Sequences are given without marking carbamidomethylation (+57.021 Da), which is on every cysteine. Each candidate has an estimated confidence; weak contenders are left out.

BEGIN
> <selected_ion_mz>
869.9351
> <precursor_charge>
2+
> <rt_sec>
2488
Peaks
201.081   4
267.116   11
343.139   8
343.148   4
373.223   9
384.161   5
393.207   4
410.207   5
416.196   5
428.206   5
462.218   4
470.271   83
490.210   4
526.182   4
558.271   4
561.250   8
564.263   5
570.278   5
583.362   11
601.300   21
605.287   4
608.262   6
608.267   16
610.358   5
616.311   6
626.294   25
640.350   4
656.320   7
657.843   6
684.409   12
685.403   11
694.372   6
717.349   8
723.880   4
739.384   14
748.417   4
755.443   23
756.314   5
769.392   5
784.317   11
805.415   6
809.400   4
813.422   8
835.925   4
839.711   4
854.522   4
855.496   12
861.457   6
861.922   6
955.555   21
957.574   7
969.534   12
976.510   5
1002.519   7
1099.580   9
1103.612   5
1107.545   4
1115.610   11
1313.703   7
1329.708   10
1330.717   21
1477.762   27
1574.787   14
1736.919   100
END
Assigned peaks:
  267.116 a2
  373.223 y3
  470.271 y4
  583.362 y5
  684.409 y6
  694.372 y13(2+)
  755.443 y7
  784.317 b7
  854.522 y8
  955.555 y9
  1313.703 y12-NH3
  1330.717 y12
ID: MYGGPMFTVATLPPTR
P(correct): 99%
Molecular formula: C79H123N19O21S2; Monoisotopic mass: 1737.8582 Da; Protein match: Zinc dependent phospholipase C/S1-P1 nuclease-family protein (CCNA_01183, A0A0H3C6P5); Protein positions: 94-109; Species: Caulobacter vibrioides; Neutral mass: 1737.856 Da

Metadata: Material from Caulobacter vibrioides NA1000 was analysed. Conditions of this sample: strain: NA1000; material: whole cells. Proteins were cut into peptides with trypsin. Data acquired on timsTOF Pro.